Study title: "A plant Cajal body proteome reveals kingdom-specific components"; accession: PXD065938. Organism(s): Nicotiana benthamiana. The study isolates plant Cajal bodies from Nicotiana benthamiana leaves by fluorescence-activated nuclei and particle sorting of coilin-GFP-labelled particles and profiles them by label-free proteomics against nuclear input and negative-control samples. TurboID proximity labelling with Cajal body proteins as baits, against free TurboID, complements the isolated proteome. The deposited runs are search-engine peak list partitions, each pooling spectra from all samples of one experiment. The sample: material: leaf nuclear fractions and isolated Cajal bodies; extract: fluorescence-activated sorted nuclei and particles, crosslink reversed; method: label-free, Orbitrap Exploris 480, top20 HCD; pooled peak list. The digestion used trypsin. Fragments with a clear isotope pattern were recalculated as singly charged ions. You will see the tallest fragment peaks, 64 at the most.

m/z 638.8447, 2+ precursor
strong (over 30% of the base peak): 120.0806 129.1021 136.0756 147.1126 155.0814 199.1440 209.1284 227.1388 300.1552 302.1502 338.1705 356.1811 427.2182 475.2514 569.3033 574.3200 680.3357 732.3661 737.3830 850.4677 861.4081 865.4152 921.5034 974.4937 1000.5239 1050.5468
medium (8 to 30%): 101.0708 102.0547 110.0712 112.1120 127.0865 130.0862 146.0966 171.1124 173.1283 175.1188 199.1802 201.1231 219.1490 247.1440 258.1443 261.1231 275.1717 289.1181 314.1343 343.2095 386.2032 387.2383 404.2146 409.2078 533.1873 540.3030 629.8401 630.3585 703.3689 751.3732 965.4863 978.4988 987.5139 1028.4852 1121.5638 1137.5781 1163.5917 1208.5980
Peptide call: (+26.02)-LSEALYVAEQK
Estimated probability: 90%
Modifications: an acetaldehyde adduct on the N-terminus
Calculated mass: 1275.6711 Da
Explained intensity: 54%
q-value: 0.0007
Measured neutral mass: 1275.675 Da
Residues the ladder does not order: none
Peaks accounted for:
y1: 147.1126
y2: 275.1717
y3: 404.2146
y4: 475.2514
y5: 574.3200
y6: 737.3830
y7: 850.4677
y8: 921.5034
y9: 1050.5468
y10: 1137.5781
b2: 227.1388
b3: 356.1811
b4: 427.2182
b5: 540.3030
b6: 703.3689
y1-H2O: 129.1021
y1-NH3: 130.0862
y2-NH3: 258.1443
y3-H2O: 386.2032
b2-H2O: 209.1284
b3-H2O: 338.1705
b4-H2O: 409.2078
a1: 112.1120
a2: 199.1440
precursor-H2O++: 629.8401
int. VA: 171.1124
int. VAE: 300.1552
imm(Q): 101.0708
imm(E): 102.0547
imm(Y): 136.0756